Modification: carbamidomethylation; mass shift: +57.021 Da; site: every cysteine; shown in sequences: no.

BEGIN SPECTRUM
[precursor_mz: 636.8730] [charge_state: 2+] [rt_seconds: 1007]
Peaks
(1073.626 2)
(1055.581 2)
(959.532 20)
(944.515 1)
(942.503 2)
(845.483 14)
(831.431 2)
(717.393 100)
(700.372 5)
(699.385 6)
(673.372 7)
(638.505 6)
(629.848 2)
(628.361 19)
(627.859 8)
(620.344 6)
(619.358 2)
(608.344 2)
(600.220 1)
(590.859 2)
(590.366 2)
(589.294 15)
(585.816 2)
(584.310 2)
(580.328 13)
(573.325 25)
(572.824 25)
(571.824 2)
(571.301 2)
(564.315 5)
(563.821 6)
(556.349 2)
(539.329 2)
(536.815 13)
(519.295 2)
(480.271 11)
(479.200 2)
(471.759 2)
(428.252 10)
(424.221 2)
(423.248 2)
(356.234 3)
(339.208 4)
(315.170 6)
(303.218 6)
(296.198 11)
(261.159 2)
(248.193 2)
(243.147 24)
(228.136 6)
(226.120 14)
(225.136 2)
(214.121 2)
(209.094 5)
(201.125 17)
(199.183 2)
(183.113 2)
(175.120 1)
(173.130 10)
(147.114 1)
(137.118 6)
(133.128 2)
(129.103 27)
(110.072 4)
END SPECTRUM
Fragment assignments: y1 +K (147.114), y2 +R (303.218), y4 +SE (519.295), y5 +T (620.344), y6 +P (717.393), y7 +K (845.483), y7++ (423.248), y8 +N (959.532), y8++ (480.271), y9++ +I (536.815), y10++ +S (580.328), b2 +LS (201.125), b4 +IN (428.252), b5 +K (556.349), b10++ (563.821), y1-H2O (129.103), y6-H2O (699.385), y6-NH3 (700.372), y8-NH3 (942.503), y8-NH3++ (471.759), y9-NH3 (1055.581), y10-NH3++ (571.824), b2-H2O (183.113), b3-H2O (296.198), b5-NH3 (539.329), a2 (173.130), precursor-H2O++ (627.859), precursor-NH3++ (628.361), int(IN) (228.136), int(NK) (243.147), int(SIN) (315.170), int(INK) (356.234)
Potential peptides:
  LSINKPTSERK - 0.99
Chemical formula: C54H97N17O18
Share of listed intensity explained: 70%
Protein match: Kinetochore protein NDC80 homolog (NDC80, O14777)

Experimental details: The specimen is from Homo sapiens. The sample: extract: whole proteome; method: triplex SILAC (light/medium/heavy), basic reversed-phase fractionation, Q Exactive; silac mix: light DMSO, medium lenalidomide 1 uM, heavy lenalidomide 10 uM; fraction: 21. Digestion was done with trypsin. Fragmentation used: HCD.